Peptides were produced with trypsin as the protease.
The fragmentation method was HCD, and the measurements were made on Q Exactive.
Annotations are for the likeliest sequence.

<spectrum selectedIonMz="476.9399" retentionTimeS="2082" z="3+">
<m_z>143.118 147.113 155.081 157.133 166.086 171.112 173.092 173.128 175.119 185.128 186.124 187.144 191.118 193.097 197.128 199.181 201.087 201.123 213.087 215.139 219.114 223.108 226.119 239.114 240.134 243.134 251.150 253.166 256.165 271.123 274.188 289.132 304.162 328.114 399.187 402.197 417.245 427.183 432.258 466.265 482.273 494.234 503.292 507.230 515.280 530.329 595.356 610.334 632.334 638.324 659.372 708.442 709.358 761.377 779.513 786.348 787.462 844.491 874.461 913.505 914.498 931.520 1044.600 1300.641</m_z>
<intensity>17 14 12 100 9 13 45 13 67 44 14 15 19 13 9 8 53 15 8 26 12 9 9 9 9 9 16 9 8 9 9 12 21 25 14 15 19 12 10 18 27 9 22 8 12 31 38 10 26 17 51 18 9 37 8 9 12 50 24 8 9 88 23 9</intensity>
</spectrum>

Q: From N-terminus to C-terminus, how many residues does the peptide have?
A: Number of residues: 13.

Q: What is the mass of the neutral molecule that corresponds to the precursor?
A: Multiplying (m/z − 1.00728) by 3 gives a neutral mass of 1427.798 Da.

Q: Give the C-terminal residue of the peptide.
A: R, arginine.

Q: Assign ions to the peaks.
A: 157.133 is a2 | 173.092 is int(AE-CO) | 173.128 is int(LS-CO) | 175.119 is y1 | 185.128 is b2 | 186.124 is int(GK) | 201.087 is int(AE) | 201.123 is int(LS) | 215.139 is int(EL-CO) | 243.134 is int(EL) | 256.165 is b3 | 304.162 is y2 | 402.197 is int(SGKE) | 417.245 is y3 | 466.265 is y8++ | 530.329 is y4 | 659.372 is y5 | 787.462 is y6 | 844.491 is y7 | 913.505 is y8-H2O | 914.498 is y8-NH3 | 931.520 is y8 | 1044.600 is y9

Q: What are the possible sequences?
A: AIAELSGKEILER, 0.99
Likely also present: FAVC[+57.0215]KPDDVLEEAKER/4 at m/z 477.24, with 219.114 is b2 | 432.258 is y3 | 503.292 is y4 | 632.334 is y5 | 761.377 is y6 | 874.461 is y7 | 1300.641 is y11